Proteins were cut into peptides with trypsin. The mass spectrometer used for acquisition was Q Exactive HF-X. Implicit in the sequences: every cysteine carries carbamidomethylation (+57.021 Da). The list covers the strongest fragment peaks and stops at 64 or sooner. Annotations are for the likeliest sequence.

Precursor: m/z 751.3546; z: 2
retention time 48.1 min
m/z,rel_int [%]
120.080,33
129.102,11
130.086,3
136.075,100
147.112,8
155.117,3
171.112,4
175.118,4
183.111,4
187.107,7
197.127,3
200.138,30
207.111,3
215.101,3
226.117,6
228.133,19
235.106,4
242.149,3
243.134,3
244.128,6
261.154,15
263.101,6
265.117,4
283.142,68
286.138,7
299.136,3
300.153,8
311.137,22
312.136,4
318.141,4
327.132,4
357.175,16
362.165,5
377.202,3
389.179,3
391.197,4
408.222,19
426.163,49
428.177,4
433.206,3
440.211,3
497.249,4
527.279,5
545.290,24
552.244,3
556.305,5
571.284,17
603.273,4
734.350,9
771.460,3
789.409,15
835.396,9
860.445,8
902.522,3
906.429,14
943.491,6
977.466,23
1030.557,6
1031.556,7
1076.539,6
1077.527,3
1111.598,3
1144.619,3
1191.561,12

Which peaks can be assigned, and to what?
136.075 is imm Y; 283.142 is a_2; 426.163 is b_3; 120.080 is imm F; 977.466 is y_8; 311.137 is b_2; 408.222 is y_3; 571.284 is y_4; 357.175 is internal-DVAA; 261.154 is y_2; 906.429 is y_7; 1191.561 is y_10; 129.102 is y_1-H2O; 835.396 is y_6; 734.350 is y_5; 147.112 is y_1; 286.138 is internal-DVA; 187.107 is internal-DV-CO; 263.101 is internal-FD; 244.128 is y_2-NH3; 1076.539 is y_9; 428.177 is internal-TYY; 235.106 is internal-FD-CO; 327.132 is internal-YY; 391.197 is y_3-NH3; 171.112 is internal-VA; 265.117 is internal-TY; 215.101 is internal-DV; 242.149 is internal-VAA; 130.086 is y_1-NH3; 433.206 is internal-FDVA; 299.136 is internal-YY-CO

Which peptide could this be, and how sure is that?
YFDVAATYYFNK (confidence 0.99)

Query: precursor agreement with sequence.
+1.4 ppm, based on a calculated m/z of 751.3535.

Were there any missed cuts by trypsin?
No.

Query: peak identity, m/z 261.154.
The peak at m/z 261.154 is assigned to y_2, which represents the last 2 residues (NK), charge 1+.